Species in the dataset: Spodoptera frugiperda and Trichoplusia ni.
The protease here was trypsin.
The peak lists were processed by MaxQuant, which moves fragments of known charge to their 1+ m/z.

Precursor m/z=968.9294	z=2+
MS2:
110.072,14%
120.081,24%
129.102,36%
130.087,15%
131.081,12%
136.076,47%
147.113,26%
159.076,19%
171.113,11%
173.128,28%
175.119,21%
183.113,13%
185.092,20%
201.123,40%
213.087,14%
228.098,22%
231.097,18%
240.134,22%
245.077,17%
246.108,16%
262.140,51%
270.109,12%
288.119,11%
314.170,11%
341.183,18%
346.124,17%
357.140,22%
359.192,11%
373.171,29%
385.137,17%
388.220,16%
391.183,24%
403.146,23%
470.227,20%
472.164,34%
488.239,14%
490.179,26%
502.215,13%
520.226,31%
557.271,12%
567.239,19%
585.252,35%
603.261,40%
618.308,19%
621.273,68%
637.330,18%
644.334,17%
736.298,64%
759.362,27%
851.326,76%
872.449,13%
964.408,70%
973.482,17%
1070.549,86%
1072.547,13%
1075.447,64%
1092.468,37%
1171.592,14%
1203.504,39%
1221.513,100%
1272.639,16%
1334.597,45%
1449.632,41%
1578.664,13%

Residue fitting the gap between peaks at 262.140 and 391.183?
Observed 129.043, residue mass 129.043, matched to glutamate (E).

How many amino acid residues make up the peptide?
17 residues in total.

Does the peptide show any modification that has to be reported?
No, there is none to report.

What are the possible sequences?
- LSGTEDIEQLDDTEEDK	0.99

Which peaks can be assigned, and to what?
147.113 → y1+
262.140 → y2+
391.183 → y3+
520.226 → y4+
621.273 → y5+
736.298 → y6+
851.326 → y7+
964.408 → y8+
1092.468 → y9+
1221.513 → y10+
1334.597 → y11+
1449.632 → y12+
1578.664 → y13+
201.123 → b2+
359.192 → b4+
488.239 → b5+
603.261 → b6+
129.102 → y1-H2O+
130.087 → y1-NH3+
373.171 → y3-H2O+
502.215 → y4-H2O+
1075.447 → y9-NH3+
1203.504 → y10-H2O+
183.113 → b2-H2O+
240.134 → b3-H2O+
341.183 → b4-H2O+
470.227 → b5-H2O+
585.252 → b6-H2O+
173.128 → a2+
131.081 → internal-GT-CO
159.076 → internal-GT
213.087 → internal-TE-H2O
228.098 → internal-SGT-H2O
231.097 → internal-TE
245.077 → internal-ED
246.108 → internal-SGT
270.109 → internal-GTE-H2O
288.119 → internal-GTE
346.124 → internal-TED
403.146 → internal-GTED

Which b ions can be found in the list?
b2, b4, b5 and b6.